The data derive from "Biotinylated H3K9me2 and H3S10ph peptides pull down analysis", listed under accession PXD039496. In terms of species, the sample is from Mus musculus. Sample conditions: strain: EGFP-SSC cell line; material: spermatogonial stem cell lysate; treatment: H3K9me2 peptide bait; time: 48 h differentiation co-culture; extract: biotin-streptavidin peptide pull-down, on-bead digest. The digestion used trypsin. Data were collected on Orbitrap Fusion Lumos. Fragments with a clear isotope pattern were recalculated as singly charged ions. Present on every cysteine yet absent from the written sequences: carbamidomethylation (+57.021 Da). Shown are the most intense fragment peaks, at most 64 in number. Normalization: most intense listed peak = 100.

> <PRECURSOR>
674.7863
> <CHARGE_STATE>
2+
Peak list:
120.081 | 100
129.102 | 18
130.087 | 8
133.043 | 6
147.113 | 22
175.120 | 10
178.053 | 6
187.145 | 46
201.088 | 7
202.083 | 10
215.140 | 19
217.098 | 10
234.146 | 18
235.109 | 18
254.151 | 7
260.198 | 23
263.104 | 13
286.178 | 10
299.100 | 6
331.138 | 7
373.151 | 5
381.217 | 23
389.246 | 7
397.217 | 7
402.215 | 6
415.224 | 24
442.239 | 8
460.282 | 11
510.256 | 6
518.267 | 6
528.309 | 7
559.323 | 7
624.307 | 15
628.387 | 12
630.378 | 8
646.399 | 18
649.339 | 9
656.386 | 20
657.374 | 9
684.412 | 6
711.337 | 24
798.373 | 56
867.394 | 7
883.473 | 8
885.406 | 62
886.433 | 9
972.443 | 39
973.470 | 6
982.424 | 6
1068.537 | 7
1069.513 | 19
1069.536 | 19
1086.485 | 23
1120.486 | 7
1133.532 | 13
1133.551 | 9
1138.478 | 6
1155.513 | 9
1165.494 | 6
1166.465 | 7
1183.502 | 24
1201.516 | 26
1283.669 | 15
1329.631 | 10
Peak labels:
y1: 147.113
y2: 234.146
y3: 381.217
y4: 510.256
y5: 624.307
y6: 711.337
y7: 798.373
y8: 885.406
y9: 972.443
y10: 1086.485
y11: 1201.516
b2: 263.104
y1-H2O: 129.102
y1-NH3: 130.087
y8-H2O: 867.394
y11-H2O: 1183.502
a2: 235.109
internal NS: 202.083
immonium F: 120.081
Candidate peptides:
- FS[Formyl]NSSSSNEFSK (confidence 0.70)
- FSNS[Formyl]SSSNEFSK (confidence 0.15)
Positional isomers that this scan does not fully resolve.
Species: Homo sapiens; Observed mass: 1347.558 Da